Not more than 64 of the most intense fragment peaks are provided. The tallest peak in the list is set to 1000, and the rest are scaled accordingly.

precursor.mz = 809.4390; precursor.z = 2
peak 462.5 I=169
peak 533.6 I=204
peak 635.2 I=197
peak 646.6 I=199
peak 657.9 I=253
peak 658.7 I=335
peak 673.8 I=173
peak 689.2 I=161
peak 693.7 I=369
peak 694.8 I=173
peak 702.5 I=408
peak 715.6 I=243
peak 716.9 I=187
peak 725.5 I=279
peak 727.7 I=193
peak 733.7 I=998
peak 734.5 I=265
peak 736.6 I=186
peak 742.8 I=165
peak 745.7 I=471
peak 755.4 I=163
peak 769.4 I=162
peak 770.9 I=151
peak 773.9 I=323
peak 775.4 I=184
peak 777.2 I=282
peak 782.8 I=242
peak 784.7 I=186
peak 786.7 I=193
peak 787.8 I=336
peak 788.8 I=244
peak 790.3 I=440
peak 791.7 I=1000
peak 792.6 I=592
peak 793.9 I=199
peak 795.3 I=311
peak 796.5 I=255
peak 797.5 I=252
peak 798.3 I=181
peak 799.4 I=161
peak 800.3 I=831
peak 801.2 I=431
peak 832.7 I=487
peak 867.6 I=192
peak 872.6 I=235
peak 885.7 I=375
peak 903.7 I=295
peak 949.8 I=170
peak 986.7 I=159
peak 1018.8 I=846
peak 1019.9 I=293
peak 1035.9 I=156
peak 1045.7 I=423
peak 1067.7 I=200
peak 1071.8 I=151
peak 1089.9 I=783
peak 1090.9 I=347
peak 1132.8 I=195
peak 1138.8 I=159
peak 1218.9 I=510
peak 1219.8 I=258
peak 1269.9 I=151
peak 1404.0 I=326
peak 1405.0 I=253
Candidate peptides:
1. TLGQEADAVSLALTTK (prob. 99%)
Modifications: none
Chemical formula: C69H120N18O26
Calculated mass: 1616.8621 Da
Mass error: +0.8 ppm
Explained intensity: 47%
Bonds covered: 11 of 15
Observed mass: 1616.863 Da
Residues whose order the peaks leave open: T1-L2, G3-Q4, T14-K16
Interpreted peaks: y4 = 462.5, y5 = 533.6, y6 = 646.6, y7 = 733.7, y8 = 832.7, y9 = 903.7, y10 = 1018.8, y11 = 1089.9, y12 = 1218.9, y14 = 1404.0, y14(2+) = 702.5, b8 = 786.7, b9 = 885.7, b13 = 1269.9, y11-H2O = 1071.8, b8-NH3 = 769.4, b9-H2O = 867.6, b11-H2O = 1067.7, b12-H2O = 1138.8, y7-H2O or b7 = 715.6, prec-H2O(2+) = 800.3, y7 isotope = 734.5, y10 isotope = 1019.9, y11 isotope = 1090.9, y12 isotope = 1219.8, y14 isotope = 1405.0

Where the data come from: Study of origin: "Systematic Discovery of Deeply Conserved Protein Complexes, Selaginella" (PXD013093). The sample is from Selaginella moellendorffii. The peptides result from digestion with trypsin. Note that the instrument was Orbitrap Fusion Lumos. Fragment tolerance: 0.5 m/z.